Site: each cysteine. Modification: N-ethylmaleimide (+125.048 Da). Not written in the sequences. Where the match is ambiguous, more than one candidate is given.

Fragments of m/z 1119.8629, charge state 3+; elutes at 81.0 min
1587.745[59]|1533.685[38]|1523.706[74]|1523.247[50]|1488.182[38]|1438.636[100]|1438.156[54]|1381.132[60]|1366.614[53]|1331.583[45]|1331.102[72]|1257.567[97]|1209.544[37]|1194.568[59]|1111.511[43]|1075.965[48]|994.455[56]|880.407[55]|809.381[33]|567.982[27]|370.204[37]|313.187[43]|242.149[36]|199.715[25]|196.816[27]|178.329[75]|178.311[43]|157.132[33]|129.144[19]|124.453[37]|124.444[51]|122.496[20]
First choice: LAGAAVDVFPHEPASNGPNFGDSLNAW(diox)SSELR (35%)
Assignments:
1587.745[59] "?"|1533.685[38] "?"|1523.706[74] "?"|1523.247[50] "?"|1488.182[38] "?"|1438.636[100] "?"|1438.156[54] "y26²⁺"|1381.132[60] "?"|1366.614[53] "y12"|1331.583[45] "?"|1331.102[72] "y24²⁺"|1257.567[97] "y23²⁺"|1209.544[37] "?"|1194.568[59] "y10"|1111.511[43] "?"|1075.965[48] "?"|994.455[56] "y8"|880.407[55] "y7"|809.381[33] "y6"|567.982[27] "?"|370.204[37] "?"|313.187[43] "b4"|242.149[36] "b3"|199.715[25] "?"|196.816[27] "?"|178.329[75] "?"|178.311[43] "?"|157.132[33] "a2"|129.144[19] "?"|124.453[37] "?"|124.444[51] "?"|122.496[20] "?"

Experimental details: The study's record names Yarrowia lipolytica and Rhodotorula toruloides. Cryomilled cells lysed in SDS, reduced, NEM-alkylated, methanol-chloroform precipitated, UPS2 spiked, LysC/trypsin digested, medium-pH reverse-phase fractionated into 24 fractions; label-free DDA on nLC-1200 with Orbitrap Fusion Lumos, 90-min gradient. Sample details: strain: IFO0880; material: cells; method: label-free data-dependent acquisition, Orbitrap Fusion Lumos. Digestion protease: trypsin. MS/MS fragmentation: HCD.